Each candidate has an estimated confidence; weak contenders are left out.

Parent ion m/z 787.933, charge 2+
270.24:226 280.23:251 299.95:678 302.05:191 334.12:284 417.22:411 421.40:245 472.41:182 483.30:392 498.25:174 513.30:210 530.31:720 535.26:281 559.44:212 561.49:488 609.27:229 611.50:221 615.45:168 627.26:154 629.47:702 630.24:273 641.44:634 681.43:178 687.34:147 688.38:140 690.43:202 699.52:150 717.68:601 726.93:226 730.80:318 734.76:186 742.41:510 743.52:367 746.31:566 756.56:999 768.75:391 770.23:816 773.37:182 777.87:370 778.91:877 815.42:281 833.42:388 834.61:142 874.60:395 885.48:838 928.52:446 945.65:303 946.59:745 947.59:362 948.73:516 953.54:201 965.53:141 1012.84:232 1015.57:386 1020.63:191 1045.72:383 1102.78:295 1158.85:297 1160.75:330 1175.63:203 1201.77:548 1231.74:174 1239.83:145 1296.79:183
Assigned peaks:
m/z 417.22: y(4)
m/z 530.31: y(5)
m/z 629.47: y(6)
m/z 742.41: y(7)
m/z 421.40: y(8)++
m/z 928.52: y(9)
m/z 1015.57: y(10)
m/z 1201.77: y(12)
m/z 833.42: b(8)
m/z 946.59: b(9)
m/z 1045.72: b(10)
m/z 1158.85: b(11)
m/z 513.30: y(5)-NH3
m/z 611.50: y(6)-H2O
m/z 815.42: b(8)-H2O
m/z 778.91: parent-H2O++
m/z 834.61: b(8) isotope
m/z 947.59: b(9) isotope
Match: LIM(+15.99)GESSVLVLGGQR
Assignment confidence: possible
Other possibilities: LLM(+15.99)GESSVLVLGGQR, possible
Observed mass: 1573.851 Da

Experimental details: The proteins were cleaved with trypsin. Fragmentation used: CID. Fragments were measured at unit resolution, so match them within 0.5 m/z.